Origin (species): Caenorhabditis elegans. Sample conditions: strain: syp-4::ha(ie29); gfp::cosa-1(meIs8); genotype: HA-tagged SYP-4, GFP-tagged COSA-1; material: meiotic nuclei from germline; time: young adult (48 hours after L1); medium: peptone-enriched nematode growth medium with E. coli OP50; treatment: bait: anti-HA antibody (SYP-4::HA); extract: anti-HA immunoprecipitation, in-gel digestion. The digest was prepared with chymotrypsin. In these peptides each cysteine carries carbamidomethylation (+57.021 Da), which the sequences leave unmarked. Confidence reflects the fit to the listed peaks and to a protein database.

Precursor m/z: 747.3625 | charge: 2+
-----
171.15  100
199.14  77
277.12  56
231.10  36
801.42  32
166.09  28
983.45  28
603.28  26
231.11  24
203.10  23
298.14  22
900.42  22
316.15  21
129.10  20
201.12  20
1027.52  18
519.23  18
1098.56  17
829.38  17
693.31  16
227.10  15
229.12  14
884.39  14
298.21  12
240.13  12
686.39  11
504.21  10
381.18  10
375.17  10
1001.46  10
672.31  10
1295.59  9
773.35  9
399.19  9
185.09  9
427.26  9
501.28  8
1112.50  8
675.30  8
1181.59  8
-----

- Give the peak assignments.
  - 166.09: y1 +F
- 693.31: y6
- 1295.59: y11
- 199.14: b2 +VV
- 298.21: b3 +V
- 427.26: b4 +E
- 686.39: b6 +KM
- 801.42: b7 +D
- 1027.52: b9 +PE
- 1098.56: b10 +A
- 277.12: y2-H2O
- 675.30: y6-H2O
- 1181.59: b11-H2O
- 171.15: a2
- 201.12: internal VE-CO
- 203.10: internal TE-CO
- 227.10: internal PE
- 229.12: internal VE
- 231.10: internal TE
- 298.14: internal PEA
- 375.17: internal KMD
- 399.19: internal PEAT
- 504.21: internal EKMD

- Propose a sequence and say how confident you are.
  VVVEKMDPEATEF (99%)

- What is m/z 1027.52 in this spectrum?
  m/z 1027.52 corresponds to b9, i.e. the first 9 residues (VVVEKMDPE), charge 1+.

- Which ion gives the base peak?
  The peak at m/z 171.15 belongs to a2, i.e. the first 2 residues (VV), charge 1+, minus CO.

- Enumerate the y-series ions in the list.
  y1, y6 and y11.